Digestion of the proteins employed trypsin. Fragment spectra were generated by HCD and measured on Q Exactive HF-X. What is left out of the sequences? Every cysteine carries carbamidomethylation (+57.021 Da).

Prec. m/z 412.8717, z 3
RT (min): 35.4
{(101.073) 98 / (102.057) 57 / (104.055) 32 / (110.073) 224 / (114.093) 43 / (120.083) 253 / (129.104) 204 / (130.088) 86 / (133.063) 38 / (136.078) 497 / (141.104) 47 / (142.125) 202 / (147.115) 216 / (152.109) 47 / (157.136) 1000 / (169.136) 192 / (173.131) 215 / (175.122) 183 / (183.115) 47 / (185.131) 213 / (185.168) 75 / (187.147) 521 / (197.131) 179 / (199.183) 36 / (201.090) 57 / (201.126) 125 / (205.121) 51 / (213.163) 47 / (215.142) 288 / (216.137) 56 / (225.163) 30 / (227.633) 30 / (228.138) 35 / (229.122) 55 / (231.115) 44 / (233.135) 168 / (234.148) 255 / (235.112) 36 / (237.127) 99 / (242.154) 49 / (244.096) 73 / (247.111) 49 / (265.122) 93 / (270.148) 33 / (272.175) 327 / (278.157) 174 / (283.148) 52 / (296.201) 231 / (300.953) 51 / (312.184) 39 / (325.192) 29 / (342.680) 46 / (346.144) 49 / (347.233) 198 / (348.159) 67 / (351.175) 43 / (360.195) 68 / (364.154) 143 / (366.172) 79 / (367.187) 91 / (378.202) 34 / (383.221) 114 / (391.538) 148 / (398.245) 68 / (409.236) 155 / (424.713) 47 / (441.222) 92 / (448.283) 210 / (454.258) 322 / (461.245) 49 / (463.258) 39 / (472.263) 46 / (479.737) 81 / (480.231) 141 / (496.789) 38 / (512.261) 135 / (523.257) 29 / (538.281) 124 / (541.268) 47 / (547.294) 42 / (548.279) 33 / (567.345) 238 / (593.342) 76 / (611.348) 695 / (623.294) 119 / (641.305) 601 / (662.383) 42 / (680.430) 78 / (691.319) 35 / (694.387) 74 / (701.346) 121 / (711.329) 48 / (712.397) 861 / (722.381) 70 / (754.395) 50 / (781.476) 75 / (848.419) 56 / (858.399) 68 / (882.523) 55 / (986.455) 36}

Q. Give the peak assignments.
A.
mz,ion
175.122,y1
272.175,y2
409.236,y3
205.121,y3^2
538.281,y4
701.346,y5
351.175,y5^2
848.419,y6
424.713,y6^2
479.737,y7-H2O^2
480.231,y7-NH3^2
197.131,b2-CH4SO
325.192,b3-CH4SO
472.263,b4-CH4SO
233.135,a2
391.538,parent-CH4SO^3
101.073,imm(Q)
102.057,imm(E)
104.055,imm(M)
110.073,imm(H)
120.083,imm(F)
136.078,imm(Y)

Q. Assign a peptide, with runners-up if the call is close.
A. M(+15.99)IQFYEHPR
Confidence in the match: near certain
Next best: none
Likely interfering peptide: AIEAYMK (2+), giving y1 147.115, b2 185.131, y2 278.157, y3 441.222, y4 512.261, b5 548.279, y5 641.305, y6 754.395